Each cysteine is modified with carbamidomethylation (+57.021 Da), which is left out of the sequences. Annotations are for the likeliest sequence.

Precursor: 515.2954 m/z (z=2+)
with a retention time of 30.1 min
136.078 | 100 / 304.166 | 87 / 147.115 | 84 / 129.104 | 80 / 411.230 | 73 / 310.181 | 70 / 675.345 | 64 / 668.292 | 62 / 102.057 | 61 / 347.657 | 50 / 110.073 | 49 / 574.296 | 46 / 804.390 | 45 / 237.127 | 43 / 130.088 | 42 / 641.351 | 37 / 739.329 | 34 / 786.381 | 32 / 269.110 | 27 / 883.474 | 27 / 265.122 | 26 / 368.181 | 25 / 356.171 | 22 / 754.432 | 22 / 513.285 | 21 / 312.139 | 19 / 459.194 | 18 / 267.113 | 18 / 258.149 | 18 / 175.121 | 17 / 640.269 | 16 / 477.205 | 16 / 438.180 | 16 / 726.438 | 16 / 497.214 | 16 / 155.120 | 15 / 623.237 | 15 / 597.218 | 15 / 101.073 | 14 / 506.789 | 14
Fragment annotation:
- y1 +K, 147.12
- b5, 513.29
- b7 +QL, 754.43
- b8 +E, 883.47
- y1-NH3, 130.09
- y2-H2O, 258.15
Sequence: RADGIQLEK
Confidence: fairly confident
Mods: none
Molecular formula: C43H76N14O15
Calculated mass: 1028.5615 Da
Explained intensity: 15%
Bond coverage: 3 of 8
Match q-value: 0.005
Observed mass: 1028.576 Da
Stretches of unproven order: R1-I5, Q6-L7

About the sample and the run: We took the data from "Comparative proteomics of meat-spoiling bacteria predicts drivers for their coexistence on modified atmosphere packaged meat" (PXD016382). Sample details: material: bacterial cells; medium: meat simulation medium; time: exponential growth phase. The peptides result from digestion with trypsin. Instrument: Q Exactive HF-X (fragmentation by HCD).